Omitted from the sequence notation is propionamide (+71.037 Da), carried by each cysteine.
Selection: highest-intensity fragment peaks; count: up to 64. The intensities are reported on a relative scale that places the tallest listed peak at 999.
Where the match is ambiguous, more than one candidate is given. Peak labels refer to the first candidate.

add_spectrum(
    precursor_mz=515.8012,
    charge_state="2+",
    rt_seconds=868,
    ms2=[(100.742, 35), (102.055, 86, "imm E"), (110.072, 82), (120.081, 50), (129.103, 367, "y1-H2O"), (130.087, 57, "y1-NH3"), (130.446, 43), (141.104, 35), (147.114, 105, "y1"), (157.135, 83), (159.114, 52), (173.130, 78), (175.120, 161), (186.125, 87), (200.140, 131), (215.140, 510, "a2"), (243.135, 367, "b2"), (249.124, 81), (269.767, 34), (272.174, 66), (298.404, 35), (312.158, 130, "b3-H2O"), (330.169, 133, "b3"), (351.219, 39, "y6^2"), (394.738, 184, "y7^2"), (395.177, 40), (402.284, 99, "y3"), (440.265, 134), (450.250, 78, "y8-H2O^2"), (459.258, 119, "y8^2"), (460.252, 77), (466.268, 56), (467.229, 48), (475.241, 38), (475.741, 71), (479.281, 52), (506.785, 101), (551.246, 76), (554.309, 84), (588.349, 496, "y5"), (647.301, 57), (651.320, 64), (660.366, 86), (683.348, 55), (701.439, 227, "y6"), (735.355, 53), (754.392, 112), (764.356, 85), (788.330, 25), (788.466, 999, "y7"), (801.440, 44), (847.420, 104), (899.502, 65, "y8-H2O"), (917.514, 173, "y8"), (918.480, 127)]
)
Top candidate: LESLGEVRK
Est. probability: 0.99
Modified residues: none
Monoisotopic mass: 1029.5819 Da
Cleavages seen: 6 of 8
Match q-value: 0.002
Residues whose order the peaks leave open: G5-E6, V7-R8

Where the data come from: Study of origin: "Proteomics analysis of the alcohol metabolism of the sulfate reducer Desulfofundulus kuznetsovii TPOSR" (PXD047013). The biological material was derived from Desulfofundulus sp. TPOSR. Sample details: strain: TPOSR (DSM 110707); genome: GCF_011393055.1; material: cells; treatment: lactate (20 mM) as electron donor; time: mid-exponential phase. Proteolytic enzyme: trypsin. Instrument used: Orbitrap Exploris 480. Fragmentation used: HCD.